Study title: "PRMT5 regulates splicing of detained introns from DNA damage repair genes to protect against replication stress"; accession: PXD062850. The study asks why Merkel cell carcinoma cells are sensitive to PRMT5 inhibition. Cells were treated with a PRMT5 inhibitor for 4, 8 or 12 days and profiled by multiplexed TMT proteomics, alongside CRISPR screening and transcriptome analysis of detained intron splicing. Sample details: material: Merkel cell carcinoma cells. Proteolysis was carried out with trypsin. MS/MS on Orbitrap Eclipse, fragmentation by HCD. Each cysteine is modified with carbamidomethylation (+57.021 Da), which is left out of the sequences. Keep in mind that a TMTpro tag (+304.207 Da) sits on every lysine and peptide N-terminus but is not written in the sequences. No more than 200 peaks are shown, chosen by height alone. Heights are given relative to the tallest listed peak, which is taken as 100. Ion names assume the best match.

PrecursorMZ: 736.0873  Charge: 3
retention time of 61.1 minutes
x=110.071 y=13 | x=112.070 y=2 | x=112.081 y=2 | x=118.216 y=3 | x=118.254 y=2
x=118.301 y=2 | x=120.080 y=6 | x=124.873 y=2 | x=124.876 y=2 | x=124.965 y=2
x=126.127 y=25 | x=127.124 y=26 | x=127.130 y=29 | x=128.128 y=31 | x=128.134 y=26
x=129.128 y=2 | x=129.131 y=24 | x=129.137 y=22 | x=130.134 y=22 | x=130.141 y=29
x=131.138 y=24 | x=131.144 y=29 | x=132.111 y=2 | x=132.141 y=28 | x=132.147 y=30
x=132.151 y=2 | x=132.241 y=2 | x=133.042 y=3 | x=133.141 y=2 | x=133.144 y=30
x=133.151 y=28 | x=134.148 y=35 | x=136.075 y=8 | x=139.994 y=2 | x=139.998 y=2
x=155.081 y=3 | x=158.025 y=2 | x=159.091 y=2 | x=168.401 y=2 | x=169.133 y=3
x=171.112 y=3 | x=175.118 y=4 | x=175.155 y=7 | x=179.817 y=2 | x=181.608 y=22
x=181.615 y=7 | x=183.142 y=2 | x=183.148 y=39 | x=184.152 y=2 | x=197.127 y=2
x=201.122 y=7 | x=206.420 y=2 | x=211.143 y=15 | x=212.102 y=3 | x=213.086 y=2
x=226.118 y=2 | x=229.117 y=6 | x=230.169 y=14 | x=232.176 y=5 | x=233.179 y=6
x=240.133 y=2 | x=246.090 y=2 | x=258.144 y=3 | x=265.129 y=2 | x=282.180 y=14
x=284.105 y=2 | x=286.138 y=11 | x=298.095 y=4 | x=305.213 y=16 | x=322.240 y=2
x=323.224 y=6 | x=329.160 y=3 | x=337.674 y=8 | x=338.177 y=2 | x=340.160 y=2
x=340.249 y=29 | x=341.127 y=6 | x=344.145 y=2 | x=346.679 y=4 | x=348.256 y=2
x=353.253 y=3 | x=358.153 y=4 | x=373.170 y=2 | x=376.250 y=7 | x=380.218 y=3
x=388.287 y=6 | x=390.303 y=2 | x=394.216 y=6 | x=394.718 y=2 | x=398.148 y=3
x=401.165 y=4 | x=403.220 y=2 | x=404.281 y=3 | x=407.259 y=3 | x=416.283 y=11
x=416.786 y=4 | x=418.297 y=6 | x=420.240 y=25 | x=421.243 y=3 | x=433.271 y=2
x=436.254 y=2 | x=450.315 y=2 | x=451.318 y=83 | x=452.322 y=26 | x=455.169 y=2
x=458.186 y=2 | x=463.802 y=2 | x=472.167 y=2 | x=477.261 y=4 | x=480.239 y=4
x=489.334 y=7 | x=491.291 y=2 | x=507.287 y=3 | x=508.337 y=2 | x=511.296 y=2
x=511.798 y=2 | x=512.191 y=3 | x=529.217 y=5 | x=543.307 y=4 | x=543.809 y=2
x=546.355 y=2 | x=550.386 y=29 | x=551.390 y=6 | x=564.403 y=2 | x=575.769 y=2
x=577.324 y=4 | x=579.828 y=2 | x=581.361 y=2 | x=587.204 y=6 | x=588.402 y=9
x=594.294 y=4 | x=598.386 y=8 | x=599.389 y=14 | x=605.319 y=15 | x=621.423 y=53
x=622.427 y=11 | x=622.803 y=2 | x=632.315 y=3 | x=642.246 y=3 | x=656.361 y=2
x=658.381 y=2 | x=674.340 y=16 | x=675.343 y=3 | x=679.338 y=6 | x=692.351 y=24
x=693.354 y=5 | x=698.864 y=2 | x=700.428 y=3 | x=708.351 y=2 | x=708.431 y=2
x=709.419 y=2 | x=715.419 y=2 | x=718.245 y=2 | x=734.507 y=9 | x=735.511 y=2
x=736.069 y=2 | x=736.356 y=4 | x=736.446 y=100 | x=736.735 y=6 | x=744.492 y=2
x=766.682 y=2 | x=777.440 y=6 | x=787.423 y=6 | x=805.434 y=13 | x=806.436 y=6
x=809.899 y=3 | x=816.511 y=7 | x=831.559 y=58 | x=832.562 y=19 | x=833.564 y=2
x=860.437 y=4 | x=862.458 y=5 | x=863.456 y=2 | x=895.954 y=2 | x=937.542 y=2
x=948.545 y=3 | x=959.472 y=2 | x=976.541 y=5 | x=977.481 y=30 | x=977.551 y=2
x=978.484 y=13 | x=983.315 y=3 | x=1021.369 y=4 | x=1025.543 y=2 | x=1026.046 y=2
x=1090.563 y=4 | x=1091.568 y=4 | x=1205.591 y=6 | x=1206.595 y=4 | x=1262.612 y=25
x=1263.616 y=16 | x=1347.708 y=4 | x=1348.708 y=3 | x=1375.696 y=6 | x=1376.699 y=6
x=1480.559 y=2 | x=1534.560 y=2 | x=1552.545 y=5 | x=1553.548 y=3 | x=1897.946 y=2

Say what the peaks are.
{"126.13": "tag reporter", "127.12": "tag reporter", "127.13": "tag reporter", "128.13": "tag reporter", "128.13": "tag reporter", "129.13": "tag reporter", "129.13": "tag reporter", "129.14": "tag reporter", "130.13": "tag reporter", "130.14": "tag reporter", "131.14": "tag reporter", "131.14": "tag reporter", "132.14": "tag reporter", "132.15": "tag reporter", "132.15": "tag reporter", "133.14": "tag reporter", "133.14": "tag reporter", "133.15": "tag reporter", "134.15": "tag reporter", "171.11": "LG internal", "183.15": "IP-28 internal", "184.15": "IP-28 internal M+1", "201.12": "SL internal", "211.14": "IP internal", "229.12": "DL internal", "240.13": "SLG-18 internal", "258.14": "SLG internal", "282.18": "PIA internal", "286.14": "LGD internal", "305.21": "tag ion", "344.15": "DLD internal", "373.17": "SLGD internal", "401.17": "GDLD internal", "416.28": "y5^2+", "416.79": "y5^2+ M+1", "420.24": "b1", "421.24": "b1 M+1", "451.32": "y1", "452.32": "y1 M+1", "477.26": "b2", "550.39": "y2", "551.39": "y2 M+1", "577.32": "a3", "605.32": "b3", "621.42": "y3", "622.43": "y3 M+1", "674.34": "b4-18", "675.34": "b4-18 M+1", "692.35": "b4", "693.35": "b4 M+1", "777.44": "a5", "787.42": "b5-18", "805.43": "b5", "806.44": "b5 M+1", "831.56": "y5", "832.56": "y5 M+1", "833.56": "y5 M+2", "862.46": "b6", "863.46": "b6 M+1", "959.47": "b7-18", "977.48": "b7", "978.48": "b7 M+1", "1090.56": "b8", "1091.57": "b8 M+1", "1205.59": "b9", "1206.60": "b9 M+1", "1262.61": "b10", "1263.62": "b10 M+1", "1347.71": "a11", "1348.71": "a11 M+1", "1375.70": "b11", "1376.70": "b11 M+1"}

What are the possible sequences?
N[Deamidated]GQSLGDLDGIPIAVK
Certainty: 0.99

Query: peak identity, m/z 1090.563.
mz=1090.563; ion=b8; description=the first 8 residues (NGQSLGDL), charge 1+